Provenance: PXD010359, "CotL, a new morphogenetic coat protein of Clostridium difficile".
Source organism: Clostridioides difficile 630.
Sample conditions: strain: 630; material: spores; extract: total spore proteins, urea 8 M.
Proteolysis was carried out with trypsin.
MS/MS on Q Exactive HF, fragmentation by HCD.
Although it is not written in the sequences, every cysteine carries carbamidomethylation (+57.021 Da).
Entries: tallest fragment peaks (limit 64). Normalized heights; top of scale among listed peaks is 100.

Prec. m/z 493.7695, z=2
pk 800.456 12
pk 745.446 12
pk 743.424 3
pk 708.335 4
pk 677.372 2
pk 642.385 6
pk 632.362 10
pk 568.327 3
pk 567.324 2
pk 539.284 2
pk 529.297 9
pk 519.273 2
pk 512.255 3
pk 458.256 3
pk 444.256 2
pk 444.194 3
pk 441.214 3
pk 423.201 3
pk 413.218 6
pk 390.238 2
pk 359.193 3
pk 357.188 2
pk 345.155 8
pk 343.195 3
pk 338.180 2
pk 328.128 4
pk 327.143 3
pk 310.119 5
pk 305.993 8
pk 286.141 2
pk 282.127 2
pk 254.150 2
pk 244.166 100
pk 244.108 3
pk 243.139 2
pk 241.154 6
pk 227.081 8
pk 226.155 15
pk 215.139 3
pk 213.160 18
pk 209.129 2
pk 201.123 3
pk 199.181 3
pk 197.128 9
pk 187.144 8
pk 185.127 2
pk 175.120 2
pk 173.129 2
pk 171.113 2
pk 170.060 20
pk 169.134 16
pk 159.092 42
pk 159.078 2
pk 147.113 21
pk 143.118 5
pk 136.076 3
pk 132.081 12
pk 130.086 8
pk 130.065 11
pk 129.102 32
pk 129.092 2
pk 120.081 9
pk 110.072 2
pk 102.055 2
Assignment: WGTIAVDPK - 99%
Backbone bonds with an ion: 8 of 8
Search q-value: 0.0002
Protein: Hydrolase (CD630_24800, Q182G7)
Ion assignments:
147.113  y1
244.166  y2
359.193  y3
458.256  y4
529.297  y5
642.385  y6
743.424  y7
800.456  y8
244.108  b2
345.155  b3
129.102  y1-H2O
130.086  y1-NH3
226.155  y2-H2O
327.143  b3-H2O
143.118  internal AV-CO
159.078  internal GT
171.113  internal AV
185.127  internal IA
187.144  internal TI-CO
197.128  internal TI-H2O
215.139  internal TI
286.141  internal AVD
343.195  internal GTIA
159.092  imm. W